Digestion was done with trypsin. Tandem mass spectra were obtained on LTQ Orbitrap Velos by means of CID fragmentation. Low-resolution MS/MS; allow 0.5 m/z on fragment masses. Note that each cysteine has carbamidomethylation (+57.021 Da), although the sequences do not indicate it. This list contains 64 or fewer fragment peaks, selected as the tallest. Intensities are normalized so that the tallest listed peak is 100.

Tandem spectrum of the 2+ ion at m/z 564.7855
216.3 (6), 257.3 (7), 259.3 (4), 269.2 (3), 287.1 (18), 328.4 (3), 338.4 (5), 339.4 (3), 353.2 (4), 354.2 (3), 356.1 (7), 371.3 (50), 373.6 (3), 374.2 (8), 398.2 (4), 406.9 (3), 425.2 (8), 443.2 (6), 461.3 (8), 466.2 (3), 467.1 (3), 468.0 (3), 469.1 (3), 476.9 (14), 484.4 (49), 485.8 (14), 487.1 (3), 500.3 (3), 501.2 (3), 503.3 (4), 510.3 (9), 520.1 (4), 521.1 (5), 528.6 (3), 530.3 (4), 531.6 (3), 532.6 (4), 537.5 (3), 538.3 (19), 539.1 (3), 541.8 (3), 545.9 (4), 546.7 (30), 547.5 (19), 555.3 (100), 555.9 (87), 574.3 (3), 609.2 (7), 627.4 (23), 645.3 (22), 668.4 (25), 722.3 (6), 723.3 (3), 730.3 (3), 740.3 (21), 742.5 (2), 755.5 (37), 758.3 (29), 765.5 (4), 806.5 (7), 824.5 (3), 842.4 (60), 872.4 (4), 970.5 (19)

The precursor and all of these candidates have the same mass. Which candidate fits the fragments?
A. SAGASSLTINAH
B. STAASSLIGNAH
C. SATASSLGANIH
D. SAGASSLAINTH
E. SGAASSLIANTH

It's D: SAGASSLAINTH. Count of matched b and y ions: 12 for A, 3 for B, 5 for C, 18 for D and 14 for E.

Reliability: 99%
Fragment assignments:
257.3  y2
259.3  a4
269.2  b4-H2O
287.1  b4
353.2  y3-H2O
356.1  b5-H2O
371.3  y3
374.2  b5
443.2  b6-H2O
461.3  b6
466.2  y4-H2O
476.9  y10-H2O^2
484.4  y4
485.8  y10^2
538.3  y5-NH3
539.1  y5-NH3+i
555.3  y5
555.9  parent-H2O^2
574.3  b7
627.4  b8-H2O
645.3  b8
668.4  y6
740.3  b9-H2O
755.5  y7
758.3  b9
824.5  y8-H2O
842.4  y8
872.4  b10
970.5  y10